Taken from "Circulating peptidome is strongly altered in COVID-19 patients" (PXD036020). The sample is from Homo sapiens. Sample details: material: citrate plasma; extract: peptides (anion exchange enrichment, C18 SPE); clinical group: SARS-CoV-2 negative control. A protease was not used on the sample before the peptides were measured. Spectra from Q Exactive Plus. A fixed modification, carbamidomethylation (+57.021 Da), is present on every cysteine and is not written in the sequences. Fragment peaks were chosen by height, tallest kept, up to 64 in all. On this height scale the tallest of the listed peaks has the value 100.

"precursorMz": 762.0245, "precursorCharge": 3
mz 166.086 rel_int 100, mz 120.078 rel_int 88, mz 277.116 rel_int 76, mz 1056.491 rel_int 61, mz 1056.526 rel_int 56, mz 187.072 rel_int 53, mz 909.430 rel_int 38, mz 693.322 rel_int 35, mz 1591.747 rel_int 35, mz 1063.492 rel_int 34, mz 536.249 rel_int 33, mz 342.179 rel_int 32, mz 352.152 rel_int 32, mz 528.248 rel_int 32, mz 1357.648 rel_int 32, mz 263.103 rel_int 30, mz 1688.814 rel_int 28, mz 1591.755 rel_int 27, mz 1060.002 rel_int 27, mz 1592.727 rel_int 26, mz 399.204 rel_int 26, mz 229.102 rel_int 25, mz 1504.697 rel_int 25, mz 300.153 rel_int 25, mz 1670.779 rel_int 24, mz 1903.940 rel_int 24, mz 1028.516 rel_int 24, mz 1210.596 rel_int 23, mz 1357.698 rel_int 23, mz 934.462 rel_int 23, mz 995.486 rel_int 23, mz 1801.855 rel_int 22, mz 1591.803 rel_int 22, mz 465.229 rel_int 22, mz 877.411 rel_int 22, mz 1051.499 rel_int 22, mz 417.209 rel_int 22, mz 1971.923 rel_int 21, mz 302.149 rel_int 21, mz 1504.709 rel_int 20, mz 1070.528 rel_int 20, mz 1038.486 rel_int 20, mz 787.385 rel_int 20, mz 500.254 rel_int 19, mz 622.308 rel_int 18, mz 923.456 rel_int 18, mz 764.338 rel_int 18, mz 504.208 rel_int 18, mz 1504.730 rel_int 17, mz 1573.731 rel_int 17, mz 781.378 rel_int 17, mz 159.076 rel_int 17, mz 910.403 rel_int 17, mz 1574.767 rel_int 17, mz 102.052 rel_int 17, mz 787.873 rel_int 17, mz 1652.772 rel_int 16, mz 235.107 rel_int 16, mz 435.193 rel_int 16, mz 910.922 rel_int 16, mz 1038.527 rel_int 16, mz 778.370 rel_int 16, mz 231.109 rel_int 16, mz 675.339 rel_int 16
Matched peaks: 166.086 [y1]; 352.152 [y3]; 465.229 [y4]; 693.322 [y6]; 263.103 [b2]; 435.193 [b4]; 909.430 [b9]; 1056.491 [b10]; 1210.596 [b12]; 1357.648 [b13]; 1504.709 [b14]; 1591.747 [b15]; 1688.814 [b16]; 995.486 [b19++]; 1060.002 [b20++]; 277.116 [y2-H2O]; 504.208 [b5-H2O]; 1038.486 [b10-H2O]; 1573.731 [b15-H2O]; 787.385 [b15-H2O++]; 787.873 [b15-NH3++]; 1670.779 [b16-H2O]; 1801.855 [b17-H2O]; 1971.923 [b19-H2O]; 1051.499 [b20-NH3++]; 235.107 [a2]; 159.076 [internal-AS]; 187.072 [internal-GE]; 229.102 [internal-PM]; 302.149 [internal-FPG]; 399.204 [internal-PMLG]; 528.248 [internal-PMLGE]; 536.249 [internal-PGFFS]; 120.078 [imm F]
Interpretation: FDTASTGKTFPGFFSPMLGEF
Probability: 0.99
Mods: none
Share of listed intensity explained: 62%
Backbone bonds with an ion: 13 of 20
Protein: Fibrinogen alpha chain (FGA, P02671)
Protein positions: 520-540
Neutral mass: 2283.052 Da